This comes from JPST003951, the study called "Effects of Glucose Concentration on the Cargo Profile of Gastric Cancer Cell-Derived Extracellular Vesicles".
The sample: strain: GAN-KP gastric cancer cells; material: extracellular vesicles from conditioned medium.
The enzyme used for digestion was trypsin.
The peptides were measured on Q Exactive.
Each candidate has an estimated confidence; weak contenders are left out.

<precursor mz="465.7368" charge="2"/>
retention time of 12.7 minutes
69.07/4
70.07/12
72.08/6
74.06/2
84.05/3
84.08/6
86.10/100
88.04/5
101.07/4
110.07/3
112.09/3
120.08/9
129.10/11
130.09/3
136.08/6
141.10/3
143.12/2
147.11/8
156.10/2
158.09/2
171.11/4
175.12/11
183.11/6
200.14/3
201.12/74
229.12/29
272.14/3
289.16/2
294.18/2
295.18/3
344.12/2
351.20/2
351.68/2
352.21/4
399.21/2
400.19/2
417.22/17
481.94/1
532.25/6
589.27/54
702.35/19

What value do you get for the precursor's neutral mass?
Using (m/z − 1.00728) × 2, the mass is 929.459 Da.

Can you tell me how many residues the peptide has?
The peptide has 8 residues.

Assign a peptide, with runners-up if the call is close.
1. DLIGDQNR (0.99)

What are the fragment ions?
imm Q-NH3 84.05
imm L/I 86.10
a(1) 88.04
imm Q 101.07
imm R-NH3 112.09
internal IG-CO 143.12
y(1)-NH3 158.09
internal IG 171.11
y(1) 175.12
a(2) 201.12
b(2) 229.12
y(2)-NH3 272.14
y(2) 289.16
y(6)++ 351.68
y(3)-H2O 399.21
y(3)-NH3 400.19
y(3) 417.22
y(4) 532.25
y(5) 589.27
y(6) 702.35

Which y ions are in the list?
y1, y2, y3, y4, y5 and y6.

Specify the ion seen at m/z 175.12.
m/z 175.12 is due to y(1), that is, the last residue (R), charge 1+.

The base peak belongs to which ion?
The peak at m/z 86.10 comes from imm L/I, that is, the immonium ion of leucine or isoleucine.

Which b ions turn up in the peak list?
b2.